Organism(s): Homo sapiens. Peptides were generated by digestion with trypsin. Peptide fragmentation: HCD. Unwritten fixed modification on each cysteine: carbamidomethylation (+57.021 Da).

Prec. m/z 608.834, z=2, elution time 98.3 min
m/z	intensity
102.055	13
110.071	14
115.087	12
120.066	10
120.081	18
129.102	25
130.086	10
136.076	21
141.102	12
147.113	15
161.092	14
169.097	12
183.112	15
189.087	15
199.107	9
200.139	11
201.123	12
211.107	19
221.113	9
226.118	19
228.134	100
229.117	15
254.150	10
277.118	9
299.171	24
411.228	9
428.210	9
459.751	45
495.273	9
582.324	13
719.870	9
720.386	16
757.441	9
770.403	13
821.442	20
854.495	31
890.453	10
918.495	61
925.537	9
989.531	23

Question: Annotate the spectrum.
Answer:
mz,ion
147.113,y1 +K
821.442,y7
411.228,y7^2
918.495,y8 +P
459.751,y8^2
989.531,y9 +A
495.273,y9^2
228.134,b2 +LN
299.171,b3 +A
129.102,y1-H2O
130.086,y1-NH3
757.441,y7-CH4SO
854.495,y8-CH4SO
925.537,y9-CH4SO
211.107,b2-NH3
200.139,a2
141.102,internal-AP-CO
169.097,internal-AP
199.107,internal-PT
102.055,imm(E)

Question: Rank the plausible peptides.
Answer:
1. LNAPTIM[Oxidation]IAEK (secure, 99%)

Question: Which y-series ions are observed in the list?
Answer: y1, y7, y8 and y9.